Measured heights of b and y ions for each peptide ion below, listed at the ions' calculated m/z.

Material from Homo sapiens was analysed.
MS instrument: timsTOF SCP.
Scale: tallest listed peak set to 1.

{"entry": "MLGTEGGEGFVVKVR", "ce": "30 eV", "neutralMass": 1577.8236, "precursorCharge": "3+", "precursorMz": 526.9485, "moz": [245.132, 300.713, 402.282, 402.758, 403.201, 495.790, 501.351, 524.301, 588.822, 600.419, 639.346, 667.857, 747.488, 804.509, 933.552, 990.573, 1047.595], "intensity": [0.43, 0.58, 0.53, 0.60, 0.41, 0.54, 1.00, 0.17, 0.47, 0.88, 0.56, 0.57, 0.43, 0.47, 0.66, 0.41, 0.29], "ann": ["b2", "y5^2+", "y3", "y7^2+", "b4", "y9^2+", "y4", "y10^2+", "y11^2+", "y5", "y12^2+", "y13^2+", "y6", "y7", "y8", "y9", "y10"]}

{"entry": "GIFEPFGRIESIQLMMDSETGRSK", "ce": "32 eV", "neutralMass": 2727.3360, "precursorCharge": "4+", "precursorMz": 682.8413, "moz": [318.181, 382.698, 447.224, 447.267, 505.732, 509.279, 548.315, 627.794, 677.358, 691.345, 691.824, 764.390, 879.417, 1010.457, 1019.506, 1141.498], "intensity": [0.24, 1.00, 0.39, 0.58, 0.79, 0.40, 0.83, 0.90, 0.61, 0.25, 0.54, 0.65, 0.15, 0.56, 0.70, 0.67], "ann": ["b3", "y7^2+", "b4", "y4", "y9^2+", "b9^2+", "y5", "y11^2+", "y6", "b6", "y12^2+", "y7", "y8", "y9", "y18^2+", "y10"]}

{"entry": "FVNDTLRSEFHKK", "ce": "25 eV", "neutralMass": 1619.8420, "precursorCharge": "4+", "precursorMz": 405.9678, "moz": [275.208, 280.171, 412.267, 466.259, 522.801, 559.335, 573.325, 630.838, 687.860, 688.378, 775.410], "intensity": [0.39, 0.59, 0.89, 0.57, 1.00, 0.36, 0.41, 0.52, 0.62, 0.34, 0.27], "ann": ["y2", "y4^2+", "y3", "y7^2+", "y8^2+", "y4", "y9^2+", "y10^2+", "y11^2+", "y5", "y6"]}

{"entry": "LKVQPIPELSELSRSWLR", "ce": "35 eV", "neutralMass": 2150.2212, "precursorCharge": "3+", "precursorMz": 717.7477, "moz": [242.186, 341.255, 469.313, 566.366, 688.370, 717.914, 736.896, 841.965, 905.994, 955.528], "intensity": [0.80, 0.40, 0.68, 0.40, 0.18, 0.69, 0.18, 1.00, 0.45, 0.56], "ann": ["b2", "b3", "b4", "b5", "y11^2+", "b13^2+", "y12^2+", "y14^2+", "y15^2+", "y16^2+"]}

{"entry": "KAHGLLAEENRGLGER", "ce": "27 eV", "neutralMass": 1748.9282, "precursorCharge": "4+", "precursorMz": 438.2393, "moz": [304.162, 310.698, 337.198, 361.183, 401.220, 465.741, 474.267, 475.259, 507.304, 530.263, 531.289, 565.781, 622.323, 687.390, 695.383], "intensity": [0.36, 0.63, 0.53, 0.33, 0.69, 1.00, 0.64, 0.26, 0.40, 0.68, 0.48, 0.61, 0.44, 0.29, 0.52], "ann": ["y2", "b6^2+", "b3", "y3", "y7^2+", "y8^2+", "y4", "b9^2+", "b5", "y9^2+", "y5", "y10^2+", "y11^2+", "y6", "b13^2+"]}

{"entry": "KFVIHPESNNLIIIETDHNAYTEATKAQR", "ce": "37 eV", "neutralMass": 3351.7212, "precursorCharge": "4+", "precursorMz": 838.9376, "moz": [302.182, 374.215, 375.239, 452.746, 488.323, 502.310, 526.780, 569.796, 583.801, 603.357, 625.382, 640.343, 674.394, 695.347, 696.885, 753.427, 803.384, 803.437, 867.906, 904.485, 924.448, 980.990, 1037.532, 1143.598, 1389.687], "intensity": [0.42, 0.25, 0.47, 0.66, 0.32, 0.20, 0.60, 0.84, 0.98, 0.32, 0.73, 0.42, 0.18, 0.75, 1.00, 0.70, 0.42, 0.39, 0.41, 0.37, 0.07, 0.44, 0.07, 0.31, 0.07], "ann": ["y5^2+", "y3", "b3", "y8^2+", "b4", "y4", "b9^2+", "y10^2+", "b10^2+", "y5", "b5", "b11^2+", "y6", "y12^2+", "b12^2+", "b13^2+", "y14^2+", "y7", "y15^2+", "y8", "y16^2+", "y17^2+", "y18^2+", "b20^2+", "y12"]}